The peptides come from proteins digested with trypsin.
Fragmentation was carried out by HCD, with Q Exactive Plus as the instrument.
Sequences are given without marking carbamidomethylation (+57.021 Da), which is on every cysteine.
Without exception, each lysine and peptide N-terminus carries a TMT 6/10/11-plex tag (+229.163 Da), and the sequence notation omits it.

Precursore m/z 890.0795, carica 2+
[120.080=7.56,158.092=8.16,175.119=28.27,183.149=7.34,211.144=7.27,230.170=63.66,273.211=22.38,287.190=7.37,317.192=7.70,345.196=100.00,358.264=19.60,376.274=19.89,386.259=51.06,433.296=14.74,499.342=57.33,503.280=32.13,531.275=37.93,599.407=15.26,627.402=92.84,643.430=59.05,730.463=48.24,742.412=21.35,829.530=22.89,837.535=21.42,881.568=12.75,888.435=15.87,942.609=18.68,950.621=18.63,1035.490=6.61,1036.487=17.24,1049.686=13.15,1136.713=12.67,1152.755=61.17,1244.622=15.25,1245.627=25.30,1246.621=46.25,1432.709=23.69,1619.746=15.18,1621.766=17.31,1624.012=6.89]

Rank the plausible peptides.
GVIQPIIVSPLGK
Posterior probability: 0.99

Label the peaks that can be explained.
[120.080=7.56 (unassigned),158.092=8.16 (unassigned),175.119=28.27 (unassigned),183.149=7.34 (int PI-CO),211.144=7.27 (int PI),230.170=63.66 (whole tag),273.211=22.38 (unassigned),287.190=7.37 (b1),317.192=7.70 (unassigned),345.196=100.00 (unassigned),358.264=19.60 (a2),376.274=19.89 (y1),386.259=51.06 (b2),433.296=14.74 (y2),499.342=57.33 (b3),503.280=32.13 (unassigned),531.275=37.93 (unassigned),599.407=15.26 (a4),627.402=92.84 (b4),643.430=59.05 (y4),730.463=48.24 (y5),742.412=21.35 (unassigned),829.530=22.89 (y6),837.535=21.42 (b6),881.568=12.75 (precursor-NH3²⁺),888.435=15.87 (unassigned),942.609=18.68 (y7),950.621=18.63 (b7),1035.490=6.61 (unassigned),1036.487=17.24 (unassigned),1049.686=13.15 (b8),1136.713=12.67 (b9),1152.755=61.17 (y9),1244.622=15.25 (unassigned),1245.627=25.30 (unassigned),1246.621=46.25 (unassigned),1432.709=23.69 (unassigned),1619.746=15.18 (unassigned),1621.766=17.31 (unassigned),1624.012=6.89 (unassigned)]

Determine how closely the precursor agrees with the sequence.
With a calculated m/z of 890.0790, the error comes to +0.5 ppm.

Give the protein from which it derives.
Chromosome segregation DNA-binding protein (spo0J, A0A3T1CEZ5), residues 96 to 108 (not unique: other genes encoding it, 1).

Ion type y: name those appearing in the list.
y1, y2, y4, y5, y6, y7 and y9.

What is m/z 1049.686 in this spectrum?
The identity of the m/z 1049.686 peak is b8: the first 8 residues (GVIQPIIV), charge 1+.